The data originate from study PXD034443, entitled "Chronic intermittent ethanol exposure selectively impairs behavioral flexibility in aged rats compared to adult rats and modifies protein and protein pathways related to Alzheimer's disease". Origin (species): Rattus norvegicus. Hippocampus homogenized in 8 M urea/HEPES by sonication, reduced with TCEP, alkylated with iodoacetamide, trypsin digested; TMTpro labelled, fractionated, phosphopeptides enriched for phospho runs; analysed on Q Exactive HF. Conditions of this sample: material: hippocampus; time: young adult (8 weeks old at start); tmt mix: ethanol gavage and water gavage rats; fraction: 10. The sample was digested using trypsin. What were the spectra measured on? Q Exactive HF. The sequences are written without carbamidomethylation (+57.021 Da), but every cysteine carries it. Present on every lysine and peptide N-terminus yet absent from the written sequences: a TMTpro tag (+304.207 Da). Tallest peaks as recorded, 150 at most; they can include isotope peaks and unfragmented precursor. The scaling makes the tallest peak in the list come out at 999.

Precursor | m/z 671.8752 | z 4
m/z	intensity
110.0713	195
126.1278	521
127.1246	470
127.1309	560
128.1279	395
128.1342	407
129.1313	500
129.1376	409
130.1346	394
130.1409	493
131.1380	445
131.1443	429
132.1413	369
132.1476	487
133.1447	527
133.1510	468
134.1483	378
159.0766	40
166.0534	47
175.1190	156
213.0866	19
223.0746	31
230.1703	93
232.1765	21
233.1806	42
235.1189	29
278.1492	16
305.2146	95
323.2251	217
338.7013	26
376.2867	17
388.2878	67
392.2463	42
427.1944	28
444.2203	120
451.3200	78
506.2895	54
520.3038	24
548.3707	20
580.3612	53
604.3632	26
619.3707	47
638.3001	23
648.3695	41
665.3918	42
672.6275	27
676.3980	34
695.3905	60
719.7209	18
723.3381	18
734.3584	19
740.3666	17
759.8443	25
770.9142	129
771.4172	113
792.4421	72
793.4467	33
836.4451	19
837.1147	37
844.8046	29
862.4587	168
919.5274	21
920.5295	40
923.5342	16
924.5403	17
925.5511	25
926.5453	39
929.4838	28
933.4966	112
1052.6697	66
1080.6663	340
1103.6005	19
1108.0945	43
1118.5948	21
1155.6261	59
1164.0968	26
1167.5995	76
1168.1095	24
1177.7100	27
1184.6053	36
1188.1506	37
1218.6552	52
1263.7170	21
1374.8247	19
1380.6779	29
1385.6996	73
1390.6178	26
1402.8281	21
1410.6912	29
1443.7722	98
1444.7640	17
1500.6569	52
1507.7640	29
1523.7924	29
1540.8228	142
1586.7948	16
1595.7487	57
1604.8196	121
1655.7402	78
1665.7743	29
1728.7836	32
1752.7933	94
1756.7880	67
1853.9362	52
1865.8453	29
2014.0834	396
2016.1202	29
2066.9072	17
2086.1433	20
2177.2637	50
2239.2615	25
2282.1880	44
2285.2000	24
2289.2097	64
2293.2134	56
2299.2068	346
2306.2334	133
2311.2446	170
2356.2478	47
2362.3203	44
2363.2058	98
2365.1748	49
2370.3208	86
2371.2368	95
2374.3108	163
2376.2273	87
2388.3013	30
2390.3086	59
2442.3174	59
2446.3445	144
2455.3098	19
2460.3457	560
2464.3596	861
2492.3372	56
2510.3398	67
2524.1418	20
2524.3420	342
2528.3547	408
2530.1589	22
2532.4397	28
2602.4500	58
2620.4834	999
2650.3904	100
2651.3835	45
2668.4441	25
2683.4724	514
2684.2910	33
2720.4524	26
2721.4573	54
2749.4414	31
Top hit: SQQKPPQGMAM[Oxidation]KPGDR - low, 45%; else SQQKPPQGM[Oxidation]AMKPGDR - low, 45%
Neutral mass: 2683.472 Da
Annotated peaks for the leading candidate: 126.1278 = tag reporter; 127.1246 = tag reporter; 127.1309 = tag reporter; 128.1279 = tag reporter; 128.1342 = tag reporter; 129.1313 = tag reporter; 129.1376 = tag reporter; 130.1346 = tag reporter; 130.1409 = tag reporter; 131.1380 = tag reporter; 131.1443 = tag reporter; 132.1413 = tag reporter; 132.1476 = tag reporter; 133.1447 = tag reporter; 133.1510 = tag reporter; 134.1483 = tag reporter; 175.1190 = y1; 305.2146 = whole tag; 392.2463 = b1; 427.1944 = y4-NH3; 444.2203 = y4; 520.3038 = b2; 580.3612 = b5-H2O++; 648.3695 = b3; 1052.6697 = a4; 1080.6663 = b4; 1177.7100 = b5; 1218.6552 = y9-CH4SO; 1374.8247 = a7; 1402.8281 = b7; 1443.7722 = y11-CH4SO; 1444.7640 = y11-CH4SO M+1; 1507.7640 = y11; 1540.8228 = y12-CH4SO; 1586.7948 = y12-H2O; 1604.8196 = y12; 2177.2637 = b12-CH4SO; 2293.2134 = y15; 2492.3372 = b15-H2O; 2510.3398 = b15